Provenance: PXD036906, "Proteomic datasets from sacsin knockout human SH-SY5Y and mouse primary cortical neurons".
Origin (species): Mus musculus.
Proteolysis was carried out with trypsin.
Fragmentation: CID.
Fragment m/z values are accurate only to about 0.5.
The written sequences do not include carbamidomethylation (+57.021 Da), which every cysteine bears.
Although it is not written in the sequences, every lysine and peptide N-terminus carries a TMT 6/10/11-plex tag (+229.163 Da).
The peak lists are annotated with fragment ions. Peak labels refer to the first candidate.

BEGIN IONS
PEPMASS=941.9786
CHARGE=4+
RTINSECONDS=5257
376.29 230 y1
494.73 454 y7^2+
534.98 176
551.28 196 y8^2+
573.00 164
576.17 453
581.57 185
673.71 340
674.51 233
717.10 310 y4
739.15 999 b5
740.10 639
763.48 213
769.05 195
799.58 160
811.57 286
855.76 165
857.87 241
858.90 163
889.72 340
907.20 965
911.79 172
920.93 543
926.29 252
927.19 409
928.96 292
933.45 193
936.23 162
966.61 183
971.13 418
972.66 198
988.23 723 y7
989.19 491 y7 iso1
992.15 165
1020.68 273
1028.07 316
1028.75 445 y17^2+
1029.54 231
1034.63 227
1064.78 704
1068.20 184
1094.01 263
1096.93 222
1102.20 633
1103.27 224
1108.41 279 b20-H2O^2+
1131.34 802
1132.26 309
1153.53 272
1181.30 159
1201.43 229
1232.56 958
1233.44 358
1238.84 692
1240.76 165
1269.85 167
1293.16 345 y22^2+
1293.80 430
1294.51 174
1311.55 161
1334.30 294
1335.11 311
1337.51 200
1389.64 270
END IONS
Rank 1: DLPAIPGVTSPTSDEPPMQASQSQLPSSPEDK
Assignment confidence: probable
Error: -0.4 ppm; Taxon: Mus musculus; Observed mass: 3763.885 Da